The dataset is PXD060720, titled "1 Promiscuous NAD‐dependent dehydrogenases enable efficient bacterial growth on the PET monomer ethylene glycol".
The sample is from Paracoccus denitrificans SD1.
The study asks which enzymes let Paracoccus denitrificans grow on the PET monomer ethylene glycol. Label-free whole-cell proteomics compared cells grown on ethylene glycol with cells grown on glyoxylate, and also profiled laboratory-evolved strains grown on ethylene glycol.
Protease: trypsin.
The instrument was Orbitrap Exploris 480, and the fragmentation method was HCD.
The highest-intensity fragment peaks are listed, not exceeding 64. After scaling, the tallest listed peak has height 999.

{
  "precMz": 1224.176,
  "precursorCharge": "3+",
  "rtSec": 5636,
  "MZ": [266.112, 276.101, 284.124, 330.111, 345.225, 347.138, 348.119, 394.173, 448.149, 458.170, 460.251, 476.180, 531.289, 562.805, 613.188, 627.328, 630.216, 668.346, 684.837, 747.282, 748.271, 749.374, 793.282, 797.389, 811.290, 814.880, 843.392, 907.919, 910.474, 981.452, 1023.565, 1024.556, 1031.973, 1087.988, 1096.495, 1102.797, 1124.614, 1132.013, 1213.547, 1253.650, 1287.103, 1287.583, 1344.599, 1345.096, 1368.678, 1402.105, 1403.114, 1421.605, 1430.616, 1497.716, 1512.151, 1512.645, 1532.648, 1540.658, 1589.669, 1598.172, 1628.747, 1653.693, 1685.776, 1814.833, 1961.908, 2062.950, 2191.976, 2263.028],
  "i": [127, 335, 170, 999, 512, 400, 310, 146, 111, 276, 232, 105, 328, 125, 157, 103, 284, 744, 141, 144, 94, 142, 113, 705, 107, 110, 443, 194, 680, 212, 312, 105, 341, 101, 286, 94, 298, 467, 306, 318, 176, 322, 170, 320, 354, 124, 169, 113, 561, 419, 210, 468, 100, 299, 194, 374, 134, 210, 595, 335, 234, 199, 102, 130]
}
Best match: EAM[Oxidation]QN[Deamidated]GYGDDFYAETFEGMEDETLLEHADAVR
Posterior probability: 0.99
Chemical formula: C156H224N38O61S2 | Intensity explained: 91% | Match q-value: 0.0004 | Protein match: DNA-directed RNA polymerase subunit beta (rpoB, A1B015) | Species: Paracoccus denitrificans | Neutral mass: 3669.506 Da | Stretches of unproven order: E1-M3, D10-F11, A30-R32
Fragment annotation:
b3-H2O: 330.11
y6: 668.35
y7: 797.39
y8: 910.47
y15: 1685.78
y25++: 1430.62
y3: 345.23
y26++ isotope: 1512.65
y20++: 1132.01
y15++: 843.39
y13: 1497.72
internal AM[Oxidation]Q: 347.14
y28++: 1598.17
y12: 1368.68
y18++: 1031.97
y16: 1814.83
internal M[Oxidation]Q: 276.10
y5: 531.29
y23++ isotope: 1345.10
y11: 1253.65
y9: 1023.57
b3: 348.12
y21++: 1213.55
y27++: 1540.66
y10: 1124.61
y19++: 1096.50
b6-H2O: 630.22
b4-H2O: 458.17
y17: 1961.91
y4: 460.25
y17++: 981.45
y29-NH3++: 1653.69
y26++: 1512.15
y18: 2062.95
y16++: 907.92
y28-NH3++: 1589.67
y23++: 1344.60
b3-CH4SO: 284.12
y13++: 749.37
y12++: 684.84
y14: 1628.75
y20: 2263.03
y10++: 562.81
y24++: 1402.11
b7-H2O: 793.28
y25-H2O++: 1421.61
internal M[Oxidation]QN[Deamidated]G: 448.15
y14++: 814.88
b7: 811.29
b4: 476.18
y11++: 627.33
y19: 2191.98
y19-NH3++: 1087.99